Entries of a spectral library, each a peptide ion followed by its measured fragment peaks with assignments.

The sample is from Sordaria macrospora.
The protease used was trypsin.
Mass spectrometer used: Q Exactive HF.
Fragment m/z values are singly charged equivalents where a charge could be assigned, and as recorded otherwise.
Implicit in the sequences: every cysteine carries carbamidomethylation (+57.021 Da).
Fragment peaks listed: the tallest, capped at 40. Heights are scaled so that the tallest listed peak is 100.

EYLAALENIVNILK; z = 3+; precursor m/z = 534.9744
129.102 8.8 (y1-H2O)
130.087 7.9 (y1-NH3)
136.076 11.0 (imm Y)
147.113 16.2 (y1)
149.045 7.8
157.134 12.9 (int. LA-CO)
167.056 15.8
185.129 13.3 (int. LA)
200.140 18.2 (int. NI-CO)
214.119 22.0 (int. VN)
228.135 16.8 (int. NI)
239.096 10.5
243.134 7.6 (int. LE)
247.108 17.8
255.134 8.0
256.166 13.2 (int. LAA)
260.197 27.7 (y2)
265.119 20.2 (a2)
281.052 13.1
293.113 13.3 (b2)
299.062 100.0
327.204 34.2 (int. NIV)
359.029 13.4
373.282 10.2 (y3)
385.209 7.5 (int. AALE)
388.187 38.5 (b3-H2O)
406.196 9.5 (b3)
415.037 34.9
459.224 35.2 (b4-H2O)
477.235 8.5 (b4)
487.324 37.4 (y4)
503.110 8.8
520.278 8.3 (a5)
530.261 21.0 (b5-H2O)
548.274 16.6 (b5)
586.393 80.6 (y5)
699.478 15.0 (y6)
813.521 24.3 (y7)
925.540 8.3 (y8-NH3)
942.561 10.3 (y8)
Confidence in the match: very strong, 99%

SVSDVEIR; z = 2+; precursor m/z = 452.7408
70.066 2.4
72.081 14.1 (imm V)
86.097 14.6 (imm L/I)
87.056 7.1
88.040 2.3 (imm D)
100.076 3.0
110.072 4.7
114.092 4.3
127.087 6.0
129.103 3.4
136.076 2.4
143.081 2.6
145.097 5.3
147.113 2.1
158.093 2.4 (y1-NH3)
159.113 100.0 (a2)
173.092 3.4
173.129 2.4
175.090 4.9
175.119 9.7 (y1)
187.108 20.9 (b2)
201.123 2.2
204.135 2.5
223.108 11.1
244.165 2.3
261.156 2.1
271.175 3.2 (y2-NH3)
275.171 3.4
288.203 16.1 (y2)
388.255 2.5
417.247 2.8 (y3)
431.177 2.3 (int. SDVE)
516.315 15.5 (y4)
519.296 2.7
589.360 2.2
631.341 5.3 (y5)
701.399 4.4
703.394 4.1
718.373 46.4 (y6)
733.386 2.9
Confidence in the match: very strong, 99%

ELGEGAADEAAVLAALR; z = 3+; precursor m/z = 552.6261
120.081 23.0
129.103 7.8
133.061 9.0
136.076 35.8
147.113 8.9
169.134 14.0
171.113 8.2 (int. LG)
175.119 22.7 (y1)
185.165 20.2 (int. VL-CO)
187.072 17.4 (int. GE)
197.129 17.7
213.160 20.4 (int. VL)
215.139 14.4 (a2)
227.102 7.8
243.134 7.6 (b2)
244.093 9.9 (int. GEG)
288.204 8.1 (y2)
300.155 10.3 (b3)
316.113 6.8 (int. ADE)
332.193 11.5
359.240 23.6 (y3)
413.241 7.9
430.276 78.3 (y4)
539.247 13.7 (b6-H2O)
543.360 100.0 (y5)
564.334 6.5
639.335 8.5
642.429 47.0 (y6)
713.470 29.4 (y7)
740.469 43.1
743.321 7.2 (b8)
759.454 14.1
760.455 28.4
784.506 13.3 (y8)
828.458 7.7
856.505 8.5
872.367 10.9 (b9)
891.492 7.9
943.399 6.8 (b10)
1014.434 8.1 (b11)
Confidence in the match: very strong, 99%